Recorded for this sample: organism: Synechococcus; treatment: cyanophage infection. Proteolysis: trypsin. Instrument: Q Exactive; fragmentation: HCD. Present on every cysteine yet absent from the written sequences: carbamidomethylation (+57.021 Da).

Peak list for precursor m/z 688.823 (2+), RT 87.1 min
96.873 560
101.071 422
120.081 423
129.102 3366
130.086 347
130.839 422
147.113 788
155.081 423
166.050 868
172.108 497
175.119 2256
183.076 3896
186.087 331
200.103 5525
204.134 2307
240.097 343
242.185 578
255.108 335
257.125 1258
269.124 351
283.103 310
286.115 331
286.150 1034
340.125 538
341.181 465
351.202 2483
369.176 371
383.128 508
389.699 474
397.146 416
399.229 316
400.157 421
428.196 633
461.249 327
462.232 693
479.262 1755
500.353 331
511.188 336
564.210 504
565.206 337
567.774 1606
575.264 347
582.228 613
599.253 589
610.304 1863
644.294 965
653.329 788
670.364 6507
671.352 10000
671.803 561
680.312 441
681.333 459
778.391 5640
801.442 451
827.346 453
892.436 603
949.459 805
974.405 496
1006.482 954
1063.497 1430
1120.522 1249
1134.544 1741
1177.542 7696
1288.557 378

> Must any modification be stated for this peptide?
No modification to report.

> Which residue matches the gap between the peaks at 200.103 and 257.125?
Taking the difference yields 57.022, in agreement with glycine (G), residue mass 57.021.

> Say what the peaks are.
147.113 -> y1 +K, 204.134 -> y2 +G, 351.202 -> y3 +F, 479.262 -> y4 +Q, 610.304 -> y5 +M, 681.333 -> y6 +A, 778.391 -> y7 +P, 389.699 -> y7++, 892.436 -> y8 +N, 949.459 -> y9 +G, 1006.482 -> y10 +G, 1063.497 -> y11 +G, 1120.522 -> y12 +G, 1177.542 -> y13 +G, 200.103 -> b2 +AQ, 257.125 -> b3 +G, 599.253 -> b8, 129.102 -> y1-H2O, 130.086 -> y1-NH3, 461.249 -> y4-H2O, 462.232 -> y4-NH3, 183.076 -> b2-NH3, 240.097 -> b3-NH3, 582.228 -> b8-NH3, 172.108 -> a2, 680.312 -> p-NH3++, 186.087 -> internal QG, 269.124 -> internal GNP, 286.115 -> internal GGGN, 428.196 -> internal PAMQ, 575.264 -> internal PAMQF, 101.071 -> Imm-Q, 120.081 -> Imm-F

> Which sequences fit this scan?
AQGGGGGNPAMQFGK, secure

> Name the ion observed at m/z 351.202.
mz=351.202; ion=y3; description=the last 3 residues (FGK), charge 1+

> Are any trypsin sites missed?
Zero.

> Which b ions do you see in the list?
b2, b3 and b8.

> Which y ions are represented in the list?
y1, y2, y3, y4, y5, y6, y7, y8, y9, y10, y11, y12 and y13.